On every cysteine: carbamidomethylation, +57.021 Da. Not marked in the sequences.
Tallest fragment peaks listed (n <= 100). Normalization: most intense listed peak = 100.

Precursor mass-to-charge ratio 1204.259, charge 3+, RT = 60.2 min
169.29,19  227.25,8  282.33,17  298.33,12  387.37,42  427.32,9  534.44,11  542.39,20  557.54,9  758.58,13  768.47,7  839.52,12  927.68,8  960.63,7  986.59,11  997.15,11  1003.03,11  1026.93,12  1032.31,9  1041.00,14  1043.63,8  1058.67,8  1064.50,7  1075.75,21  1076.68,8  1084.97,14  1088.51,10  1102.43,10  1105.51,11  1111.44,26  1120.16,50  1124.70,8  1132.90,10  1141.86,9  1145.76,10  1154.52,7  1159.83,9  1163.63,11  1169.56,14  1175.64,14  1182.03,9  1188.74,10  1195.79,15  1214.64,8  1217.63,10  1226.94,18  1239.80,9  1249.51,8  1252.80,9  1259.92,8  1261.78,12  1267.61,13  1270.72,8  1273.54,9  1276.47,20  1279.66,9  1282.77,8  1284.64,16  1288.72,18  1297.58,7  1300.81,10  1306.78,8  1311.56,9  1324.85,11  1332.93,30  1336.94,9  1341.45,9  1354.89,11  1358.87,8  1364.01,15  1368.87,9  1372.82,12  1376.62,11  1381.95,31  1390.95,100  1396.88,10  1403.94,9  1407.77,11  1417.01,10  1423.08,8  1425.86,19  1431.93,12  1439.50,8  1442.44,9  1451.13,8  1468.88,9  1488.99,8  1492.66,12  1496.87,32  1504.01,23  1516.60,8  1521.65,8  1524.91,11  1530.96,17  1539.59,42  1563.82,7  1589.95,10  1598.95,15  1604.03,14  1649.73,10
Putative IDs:
- TDKLVKEFDVIHAPNQSSASAPDVDDPEAFPALS 0.90
Chemical formula: C159H244N40O56; Intensity explained: 41%; Cleavages seen: 14 of 33; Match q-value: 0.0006; Organism: Pogona vitticeps; Residues whose order the peaks leave open: T1-V5, K6-V10, P14-A19, P22-D26, P31-L33
Annotated peaks:
- 387.37: y4
- 534.44: y5
- 557.54: b5
- 927.68: b26 3+
- 1032.31: b19-H2O 2+
- 1041.00: b19 2+
- 1043.63: y10-H2O
- 1058.67: b9-H2O
- 1075.75: b20-H2O 2+ or b30 3+
- 1084.97: b20 2+
- 1120.16: b21 2+
- 1159.83: b22-H2O 2+
- 1169.56: b33 3+
- 1175.64: b10
- 1270.72: b11-H2O
- 1288.72: b11
- 1372.82: y13
- 1381.95: b26-H2O 2+
- 1390.95: b26 2+
- 1407.77: b12-H2O
- 1425.86: b12
- 1439.50: b27 2+
- 1496.87: b13
- 1504.01: b28 2+
- 1530.96: y15 or b29-NH3 2+
- 1539.59: b29 2+
- 1604.03: b30-H2O 2+

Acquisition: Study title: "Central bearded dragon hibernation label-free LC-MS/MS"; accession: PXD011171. The sample is from Pogona vitticeps. Digestion enzyme: trypsin. The data come from Orbitrap Fusion Lumos. Fragment m/z values are accurate only to about 0.5.